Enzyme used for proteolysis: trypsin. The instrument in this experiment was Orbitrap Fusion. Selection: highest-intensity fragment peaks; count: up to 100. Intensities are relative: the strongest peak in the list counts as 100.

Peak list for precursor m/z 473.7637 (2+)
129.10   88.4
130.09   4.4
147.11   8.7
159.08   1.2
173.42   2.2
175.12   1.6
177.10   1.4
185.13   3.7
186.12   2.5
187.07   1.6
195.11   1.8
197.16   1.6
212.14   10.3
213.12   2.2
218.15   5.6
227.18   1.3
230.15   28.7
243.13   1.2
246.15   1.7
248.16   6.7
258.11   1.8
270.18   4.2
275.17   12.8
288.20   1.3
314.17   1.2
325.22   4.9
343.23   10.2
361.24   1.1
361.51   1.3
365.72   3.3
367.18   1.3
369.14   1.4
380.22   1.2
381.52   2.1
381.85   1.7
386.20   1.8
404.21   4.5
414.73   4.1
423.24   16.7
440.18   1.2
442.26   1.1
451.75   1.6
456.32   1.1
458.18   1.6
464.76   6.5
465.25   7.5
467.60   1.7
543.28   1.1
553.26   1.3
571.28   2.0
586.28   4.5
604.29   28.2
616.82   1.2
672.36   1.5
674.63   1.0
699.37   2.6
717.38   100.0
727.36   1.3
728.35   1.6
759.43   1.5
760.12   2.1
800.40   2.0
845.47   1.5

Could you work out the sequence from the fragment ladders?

The 2+ precursor ion, m/z 473.7637, has neutral mass 945.513 Da.

y fragments, read from the C-terminus, starting with one water and one proton (19.018):
y1 147.11: +128.09 = K
y2 218.15: +71.04 = A
y3 275.17: +57.02 = G
y4 404.21: +129.04 = E
y6 604.29: +200.08 = a gap consistent with A + E, or C + P
y7 717.38: +113.09 = L/I
y8 845.47: +128.09 = K
From the final y ion to the full peptide (MH+): 101.05 = T

b series | from N-terminus | start H+ (1.007):
b2 230.15: +229.14 = a gap consistent with K + T
b3 343.23: +113.08 = L/I
b? 672.36: +329.13 = an unresolved gap
Difference between MH+ less water and the last b ion: 256.15 = a gap consistent with K + Q

What the steps support is TKL[200.08]EGAK; they leave the rest open. L is written for L/I.

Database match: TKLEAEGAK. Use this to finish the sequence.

200.08 = EA (calculated 200.080)
The peptide's calculated mass is 945.513 Da.

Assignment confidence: 99%
Assigned peaks:
147.11 y1
218.15 y2
275.17 y3
404.21 y4
604.29 y6
717.38 y7
845.47 y8
423.24 y8++
230.15 b2
343.23 b3
672.36 b6
129.10 y1-H2O
130.09 y1-NH3
386.20 y4-H2O
586.28 y6-H2O
699.37 y7-H2O
414.73 y8-NH3++
212.14 b2-H2O
213.12 b2-NH3
325.22 b3-H2O
464.76 prec-H2O++
159.08 int. EG-CO
187.07 int. EG
243.13 int. LE
258.11 int. AEG
314.17 int. LEA
465.25 prec-H2O++ 13C